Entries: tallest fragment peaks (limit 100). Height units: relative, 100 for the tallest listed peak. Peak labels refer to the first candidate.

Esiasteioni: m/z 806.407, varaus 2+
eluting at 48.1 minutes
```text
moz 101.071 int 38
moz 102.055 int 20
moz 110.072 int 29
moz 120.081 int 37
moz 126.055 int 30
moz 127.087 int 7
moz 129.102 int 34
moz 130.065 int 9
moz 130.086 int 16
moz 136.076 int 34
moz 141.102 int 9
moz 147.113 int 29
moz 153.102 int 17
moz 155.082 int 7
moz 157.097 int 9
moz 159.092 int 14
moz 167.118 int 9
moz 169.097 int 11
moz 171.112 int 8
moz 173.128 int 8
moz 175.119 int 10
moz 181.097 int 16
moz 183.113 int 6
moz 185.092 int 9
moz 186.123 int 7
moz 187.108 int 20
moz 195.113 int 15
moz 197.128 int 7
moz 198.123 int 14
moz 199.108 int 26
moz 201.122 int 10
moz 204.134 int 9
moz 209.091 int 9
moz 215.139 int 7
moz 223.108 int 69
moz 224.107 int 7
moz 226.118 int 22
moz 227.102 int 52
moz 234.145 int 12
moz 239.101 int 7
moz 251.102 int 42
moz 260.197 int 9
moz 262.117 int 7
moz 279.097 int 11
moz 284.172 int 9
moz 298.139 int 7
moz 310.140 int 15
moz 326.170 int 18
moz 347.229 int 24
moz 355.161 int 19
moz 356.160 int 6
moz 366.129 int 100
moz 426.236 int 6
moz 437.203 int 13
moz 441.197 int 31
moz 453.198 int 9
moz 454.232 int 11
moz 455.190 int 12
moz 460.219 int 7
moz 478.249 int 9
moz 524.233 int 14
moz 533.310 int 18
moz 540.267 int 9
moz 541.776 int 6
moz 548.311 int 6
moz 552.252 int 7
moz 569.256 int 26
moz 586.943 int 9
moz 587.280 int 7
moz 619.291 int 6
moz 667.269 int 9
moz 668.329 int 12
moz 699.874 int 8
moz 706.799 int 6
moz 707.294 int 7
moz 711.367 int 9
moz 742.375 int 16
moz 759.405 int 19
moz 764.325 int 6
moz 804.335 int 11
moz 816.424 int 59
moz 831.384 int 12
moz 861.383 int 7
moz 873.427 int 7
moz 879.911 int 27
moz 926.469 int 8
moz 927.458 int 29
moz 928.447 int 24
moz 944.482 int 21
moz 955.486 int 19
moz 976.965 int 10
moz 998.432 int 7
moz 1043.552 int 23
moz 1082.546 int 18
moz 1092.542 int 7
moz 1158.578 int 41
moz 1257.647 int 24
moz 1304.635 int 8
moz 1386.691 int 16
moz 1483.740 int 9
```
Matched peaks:
147.11  y1
260.20  y2
347.23  y3
533.31  y4
759.41  y6
816.42  y7
944.48  y8
1043.55  y9
1158.58  y10
1257.65  y11
1386.69  y12
1483.74  y13
742.38  y13^2
226.12  b2
355.16  b3
454.23  b4
569.26  b5
668.33  b6
129.10  y1-H2O
130.09  y1-NH3
926.47  y8-H2O
927.46  y8-NH3
101.07  a1
198.12  a2
426.24  a4
326.17  internal-PEV
441.20  internal-PEVD
540.27  internal-PEVDV
102.06  Imm-E
159.09  Imm-W
Sequence: (cam)-APEVDVQGPEWSLK
Est. probability: 80%
Precursor neutral mass: 1610.799 Da

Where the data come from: The study's record names Homo sapiens and Mus musculus. Experimental condition: strain: 4T1 (breast cancer cell line); material: exosomes from cell culture supernatant; extract: sequential ultracentrifugation, tryptic digest. The protease here was trypsin. Fragmentation was carried out by HCD.